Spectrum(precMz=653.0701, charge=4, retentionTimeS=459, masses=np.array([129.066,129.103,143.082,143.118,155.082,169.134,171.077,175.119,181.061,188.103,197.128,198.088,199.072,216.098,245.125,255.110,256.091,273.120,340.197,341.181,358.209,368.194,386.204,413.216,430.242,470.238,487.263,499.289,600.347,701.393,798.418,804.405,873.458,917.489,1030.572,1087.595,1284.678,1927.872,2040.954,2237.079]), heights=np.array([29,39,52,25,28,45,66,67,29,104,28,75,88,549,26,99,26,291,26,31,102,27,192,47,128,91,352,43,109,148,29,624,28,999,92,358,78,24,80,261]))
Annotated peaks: y1-H2O (129.103), b5 (470.238), y17 (1927.872), y18 (2040.954), b21 (2237.079)
Peptide matches:
* CGLVPVLAENYKTEGESCKNTPEK (0.60)
* none of these (0.40)
Precursor neutral mass: 2608.251 Da
Likely co-fragmented peptide: NTGIICTIGPASR (2+, m/z 651.85): y1 (175.119), b2 (216.098), b3 (273.120), b4 (386.204), y4 (430.242), y5 (487.263), b5 (499.289), y6 (600.347), y7 (701.393), y8 (804.405), y9 (917.489), y10 (1030.572), y11 (1087.595)

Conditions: Proteolysis: trypsin. Run on Q Exactive.